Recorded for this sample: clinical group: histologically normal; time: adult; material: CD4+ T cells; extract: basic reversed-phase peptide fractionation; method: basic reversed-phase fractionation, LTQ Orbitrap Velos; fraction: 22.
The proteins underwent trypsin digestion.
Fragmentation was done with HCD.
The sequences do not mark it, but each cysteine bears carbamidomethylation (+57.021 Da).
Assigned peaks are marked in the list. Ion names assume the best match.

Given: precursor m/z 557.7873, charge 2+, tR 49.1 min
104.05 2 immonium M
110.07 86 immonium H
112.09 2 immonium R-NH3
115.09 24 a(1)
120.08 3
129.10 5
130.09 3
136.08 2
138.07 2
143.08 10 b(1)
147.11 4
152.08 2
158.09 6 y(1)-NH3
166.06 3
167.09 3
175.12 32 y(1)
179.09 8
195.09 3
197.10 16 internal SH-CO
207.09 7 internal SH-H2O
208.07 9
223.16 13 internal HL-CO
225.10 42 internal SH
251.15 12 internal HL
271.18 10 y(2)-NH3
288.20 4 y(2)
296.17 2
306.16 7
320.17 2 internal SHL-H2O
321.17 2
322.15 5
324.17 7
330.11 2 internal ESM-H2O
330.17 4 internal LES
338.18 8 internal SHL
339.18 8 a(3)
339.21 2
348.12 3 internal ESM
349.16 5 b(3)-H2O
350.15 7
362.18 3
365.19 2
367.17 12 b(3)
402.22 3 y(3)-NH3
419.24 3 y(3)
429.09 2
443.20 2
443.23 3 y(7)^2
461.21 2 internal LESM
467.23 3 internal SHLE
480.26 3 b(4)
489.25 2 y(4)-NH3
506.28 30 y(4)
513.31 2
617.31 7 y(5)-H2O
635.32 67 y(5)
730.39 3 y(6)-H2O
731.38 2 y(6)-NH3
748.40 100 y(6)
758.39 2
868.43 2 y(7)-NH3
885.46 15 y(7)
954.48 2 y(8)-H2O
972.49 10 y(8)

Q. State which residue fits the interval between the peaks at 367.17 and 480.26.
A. Gap of 113.09 observed, consistent with residue mass 113.08 for leucine or isoleucine (L/I).

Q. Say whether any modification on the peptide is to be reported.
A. Yes - carbamylation on the N-terminus.

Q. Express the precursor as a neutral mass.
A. The neutral mass is 1113.560 Da, from (m/z − 1.00728) × 2.

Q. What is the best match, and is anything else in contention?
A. (carb)-VSHLESMLR
Confidence: confident

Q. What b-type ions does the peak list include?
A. b1, b3 and b4.

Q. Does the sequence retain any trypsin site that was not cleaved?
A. It has none.